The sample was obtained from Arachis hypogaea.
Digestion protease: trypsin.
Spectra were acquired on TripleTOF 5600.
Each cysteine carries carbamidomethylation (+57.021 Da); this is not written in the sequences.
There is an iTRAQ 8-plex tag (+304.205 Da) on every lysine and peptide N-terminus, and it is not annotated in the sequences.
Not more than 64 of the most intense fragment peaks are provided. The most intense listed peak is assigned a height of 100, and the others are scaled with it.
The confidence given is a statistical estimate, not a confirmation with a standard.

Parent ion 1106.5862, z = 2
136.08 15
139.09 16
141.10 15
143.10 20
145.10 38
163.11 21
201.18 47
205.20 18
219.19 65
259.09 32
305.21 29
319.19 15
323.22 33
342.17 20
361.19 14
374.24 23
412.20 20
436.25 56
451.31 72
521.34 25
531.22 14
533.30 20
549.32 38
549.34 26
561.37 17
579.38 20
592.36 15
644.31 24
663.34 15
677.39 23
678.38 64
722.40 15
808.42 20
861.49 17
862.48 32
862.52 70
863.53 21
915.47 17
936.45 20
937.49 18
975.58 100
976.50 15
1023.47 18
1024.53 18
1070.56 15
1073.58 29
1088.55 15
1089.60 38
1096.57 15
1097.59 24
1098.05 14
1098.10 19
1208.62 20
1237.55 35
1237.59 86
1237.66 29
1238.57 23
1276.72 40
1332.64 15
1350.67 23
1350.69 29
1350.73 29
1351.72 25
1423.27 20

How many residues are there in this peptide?
A total of 13 residues.

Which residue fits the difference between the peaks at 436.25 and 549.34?
The separation is 113.09, consistent with leucine or isoleucine (L/I) at residue mass 113.08.

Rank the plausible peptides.
MLEEESVDLPWQK
Match probability: 99%

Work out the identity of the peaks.
y5 (975.58) | b8 (1237.59) | y1 (451.31) | y4 (862.52) | b3 (678.38) | b1 (436.25) | y8 (1276.72) | intact tag (305.21) | y6-17 (1073.58) | b2 (549.34) | a2 (521.34) | prec-18(2+) (1097.59) | b9 (1350.67) | y2 (579.38) | b5 (936.45) | internal PWQ (412.20) | prec-17(2+) (1098.10) | b6 (1023.47) | b9-18 (1332.64)

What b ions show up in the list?
b1, b2, b3, b5, b6, b8 and b9.